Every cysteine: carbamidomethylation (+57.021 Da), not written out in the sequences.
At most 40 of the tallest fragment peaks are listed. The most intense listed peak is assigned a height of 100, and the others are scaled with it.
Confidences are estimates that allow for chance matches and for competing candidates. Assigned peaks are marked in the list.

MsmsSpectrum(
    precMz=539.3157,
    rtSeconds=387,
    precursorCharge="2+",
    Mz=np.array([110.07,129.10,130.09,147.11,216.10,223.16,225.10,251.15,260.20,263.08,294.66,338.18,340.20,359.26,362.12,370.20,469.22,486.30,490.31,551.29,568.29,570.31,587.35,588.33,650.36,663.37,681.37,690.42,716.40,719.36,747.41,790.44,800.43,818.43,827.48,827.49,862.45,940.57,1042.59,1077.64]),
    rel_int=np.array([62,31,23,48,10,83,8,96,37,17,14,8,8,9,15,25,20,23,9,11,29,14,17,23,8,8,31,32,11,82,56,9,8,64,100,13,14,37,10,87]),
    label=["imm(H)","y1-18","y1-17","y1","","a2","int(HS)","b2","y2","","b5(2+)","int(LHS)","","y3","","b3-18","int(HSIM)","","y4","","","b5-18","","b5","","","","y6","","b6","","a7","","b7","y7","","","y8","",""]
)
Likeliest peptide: HLHSIMVLK
P(correct): 0.99
Share of listed intensity explained: 69% | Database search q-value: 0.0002 | Precursor neutral mass: 1076.617 Da

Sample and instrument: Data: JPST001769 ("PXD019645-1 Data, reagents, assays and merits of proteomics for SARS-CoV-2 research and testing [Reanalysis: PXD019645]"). Digestion enzyme: trypsin. Data were collected on Orbitrap Fusion Lumos.